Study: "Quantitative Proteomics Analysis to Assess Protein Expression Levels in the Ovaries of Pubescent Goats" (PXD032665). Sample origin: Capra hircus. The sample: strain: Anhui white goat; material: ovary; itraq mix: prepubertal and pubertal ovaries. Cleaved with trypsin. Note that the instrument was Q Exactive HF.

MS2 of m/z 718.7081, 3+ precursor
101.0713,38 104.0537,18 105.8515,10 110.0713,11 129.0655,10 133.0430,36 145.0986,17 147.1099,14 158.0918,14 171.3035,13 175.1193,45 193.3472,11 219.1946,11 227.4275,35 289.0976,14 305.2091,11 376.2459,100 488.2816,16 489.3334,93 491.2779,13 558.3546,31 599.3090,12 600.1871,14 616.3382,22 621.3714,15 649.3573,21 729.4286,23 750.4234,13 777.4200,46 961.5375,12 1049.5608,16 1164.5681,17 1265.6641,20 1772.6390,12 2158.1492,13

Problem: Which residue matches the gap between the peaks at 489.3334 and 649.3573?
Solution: Subtraction gives 160.0239, which matches the residue mass of cysteine (C) with carbamidomethylation (160.0306).

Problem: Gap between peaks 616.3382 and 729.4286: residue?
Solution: gap=113.0904; residue=leucine or isoleucine (L/I); residue mass=113.0841

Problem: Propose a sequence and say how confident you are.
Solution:
  (itraq8)-ALC(cam)QITDSTMLQAIER, 99%

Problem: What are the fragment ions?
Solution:
| m/z | ion |
|---|---|
| 101.0713 | imm Q |
| 104.0537 | imm M |
| 133.0430 | imm C(cam) |
| 158.0918 | y1-NH3 |
| 175.1193 | y1 |
| 289.0976 | C(cam)Q internal |
| 305.2091 | intact tag |
| 376.2459 | b1 |
| 488.2816 | y4 |
| 489.3334 | b2 |
| 599.3090 | y5-NH3 |
| 616.3382 | y5 |
| 621.3714 | a3 |
| 649.3573 | b3 |
| 729.4286 | y6 |
| 777.4200 | b4 |

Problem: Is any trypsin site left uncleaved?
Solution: None present.

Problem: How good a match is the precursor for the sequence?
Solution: Calculated m/z 718.7115 implies an error of -4.8 ppm.

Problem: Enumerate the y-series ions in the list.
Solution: y1, y4, y5 and y6.